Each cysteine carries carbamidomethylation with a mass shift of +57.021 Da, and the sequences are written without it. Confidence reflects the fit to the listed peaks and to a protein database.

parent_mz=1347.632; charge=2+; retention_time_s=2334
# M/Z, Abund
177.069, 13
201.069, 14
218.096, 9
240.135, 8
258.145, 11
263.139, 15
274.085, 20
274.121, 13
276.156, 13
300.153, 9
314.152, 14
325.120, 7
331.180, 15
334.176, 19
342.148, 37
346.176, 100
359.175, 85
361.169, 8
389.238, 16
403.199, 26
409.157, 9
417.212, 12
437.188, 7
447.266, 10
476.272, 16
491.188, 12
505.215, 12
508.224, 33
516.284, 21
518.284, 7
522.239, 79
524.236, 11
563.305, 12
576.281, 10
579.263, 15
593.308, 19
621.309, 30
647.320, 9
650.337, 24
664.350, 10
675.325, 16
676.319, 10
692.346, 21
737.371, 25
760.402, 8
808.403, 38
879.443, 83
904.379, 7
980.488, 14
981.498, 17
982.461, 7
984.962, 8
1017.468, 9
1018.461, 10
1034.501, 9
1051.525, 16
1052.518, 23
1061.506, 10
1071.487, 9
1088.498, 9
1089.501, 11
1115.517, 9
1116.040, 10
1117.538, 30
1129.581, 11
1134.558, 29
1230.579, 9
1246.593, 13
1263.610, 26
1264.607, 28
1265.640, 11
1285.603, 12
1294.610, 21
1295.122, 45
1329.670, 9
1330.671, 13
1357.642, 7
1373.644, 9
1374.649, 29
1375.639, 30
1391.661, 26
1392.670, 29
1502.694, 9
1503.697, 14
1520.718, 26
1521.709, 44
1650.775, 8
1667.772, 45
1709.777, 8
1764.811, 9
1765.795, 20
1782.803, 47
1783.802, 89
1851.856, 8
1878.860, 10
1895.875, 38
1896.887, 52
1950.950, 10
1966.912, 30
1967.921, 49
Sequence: KLCYVALDFEQEM[+15.9949]ATAASSSSLEK
Reliability: 0.90
Molecular formula: C115H184N28O42S2
Monoisotopic mass: 2693.2564 Da
Neutral mass: 2693.249 Da
Identified fragments: 276.156 is y2 | 389.238 is y3 | 476.272 is y4 | 563.305 is y5 | 650.337 is y6 | 737.371 is y7 | 808.403 is y8 | 879.443 is y9 | 980.488 is y10 | 1051.525 is y11 | 664.350 is b5 | 258.145 is y2-H2O | 1034.501 is y11-NH3 | 1134.558 is y12-CH4SO | 1263.610 is y13-CH4SO | 1391.661 is y14-CH4SO | 1520.718 is y15-CH4SO | 1667.772 is y16-CH4SO | 1782.803 is y17-CH4SO | 647.320 is b5-NH3 | 981.498 is y10 isotope | 1264.607 is y13-CH4SO isotope | 1392.670 is y14-CH4SO isotope | 1521.709 is y15-CH4SO isotope | 1783.802 is y17-CH4SO isotope

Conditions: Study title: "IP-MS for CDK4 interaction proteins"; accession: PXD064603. The sample analysed here came from Homo sapiens. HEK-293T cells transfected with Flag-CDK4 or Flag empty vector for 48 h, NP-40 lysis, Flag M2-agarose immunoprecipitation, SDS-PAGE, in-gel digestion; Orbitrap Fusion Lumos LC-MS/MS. Conditions of this sample: strain: HEK-293T; material: cells; genotype: Flag empty vector; treatment: anti-Flag immunoprecipitation; time: 48 h after transfection; extract: Flag M2-agarose pull-down, SDS-PAGE. The protease used was trypsin. Data were collected with HCD fragmentation on Orbitrap Fusion Lumos.